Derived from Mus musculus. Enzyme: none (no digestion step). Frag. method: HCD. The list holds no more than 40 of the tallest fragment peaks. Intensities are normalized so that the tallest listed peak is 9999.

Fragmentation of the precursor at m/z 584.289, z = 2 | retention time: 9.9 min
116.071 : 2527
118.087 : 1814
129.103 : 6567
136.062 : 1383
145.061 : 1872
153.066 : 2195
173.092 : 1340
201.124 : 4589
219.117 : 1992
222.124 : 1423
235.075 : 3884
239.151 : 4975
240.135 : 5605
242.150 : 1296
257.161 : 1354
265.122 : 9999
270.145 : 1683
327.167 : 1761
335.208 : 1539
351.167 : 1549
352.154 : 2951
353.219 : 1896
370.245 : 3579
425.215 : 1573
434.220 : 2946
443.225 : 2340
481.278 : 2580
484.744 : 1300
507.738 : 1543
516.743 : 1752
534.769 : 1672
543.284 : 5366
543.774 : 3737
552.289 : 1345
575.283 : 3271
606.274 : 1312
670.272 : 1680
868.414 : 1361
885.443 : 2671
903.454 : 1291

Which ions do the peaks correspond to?
118.09 y1 | 265.12 y2 | 352.15 y3 | 670.27 y7 | 257.16 b2 | 370.25 b3 | 903.45 b9 | 201.12 y2-CH4SO | 606.27 y7-CH4SO | 239.15 b2-H2O | 240.14 b2-NH3 | 353.22 b3-NH3 | 481.28 b4-NH3 | 885.44 b9-H2O | 443.23 b9-H2O++ | 516.74 b10-H2O++ | 552.29 precursor-CH4SO++ | 575.28 precursor-H2O++ | 145.06 int GS | 235.08 int SM[Oxidation] | 242.15 int LQ

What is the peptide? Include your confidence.
QKLQGSSSSM[Oxidation]V
Estimated probability: 0.99

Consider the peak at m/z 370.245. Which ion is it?
The signal at m/z 370.245 corresponds to b3, namely the first 3 residues (QKL), charge 1+.

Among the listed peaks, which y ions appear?
y1, y2, y3 and y7.

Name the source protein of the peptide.
Vesicle transport protein GOT1A (Golt1a, Q9DCQ3), residues 123 to 133.